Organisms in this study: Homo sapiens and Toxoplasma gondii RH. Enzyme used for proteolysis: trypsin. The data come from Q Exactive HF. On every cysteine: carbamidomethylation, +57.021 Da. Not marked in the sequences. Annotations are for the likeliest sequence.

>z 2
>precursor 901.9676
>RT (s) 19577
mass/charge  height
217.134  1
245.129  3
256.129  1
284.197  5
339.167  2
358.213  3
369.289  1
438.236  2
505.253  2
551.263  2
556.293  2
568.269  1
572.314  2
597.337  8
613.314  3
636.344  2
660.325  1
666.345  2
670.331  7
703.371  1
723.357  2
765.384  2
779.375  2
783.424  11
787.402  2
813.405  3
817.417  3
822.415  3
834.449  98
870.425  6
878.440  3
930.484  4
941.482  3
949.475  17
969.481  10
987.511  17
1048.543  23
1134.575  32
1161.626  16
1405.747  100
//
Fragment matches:
  556.293 y(5)
  613.314 y(6)
  670.331 y(7)
  783.424 y(8)
  930.484 y(9)
  987.511 y(10)
  1134.575 y(11)
Shortlist:
1) VNPASTVFGFLGGPHGVF (90%)
Share of listed intensity explained: 18%
Backbone bonds with an ion: 7 of 17
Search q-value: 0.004
Protein match: Pyrophosphate--fructose 6-phosphate 1-phosphotransferase (BN1205_067980, B9Q857)
Protein positions: 159-176
Order not fixed by the main ion series: V1-V7, P14-F18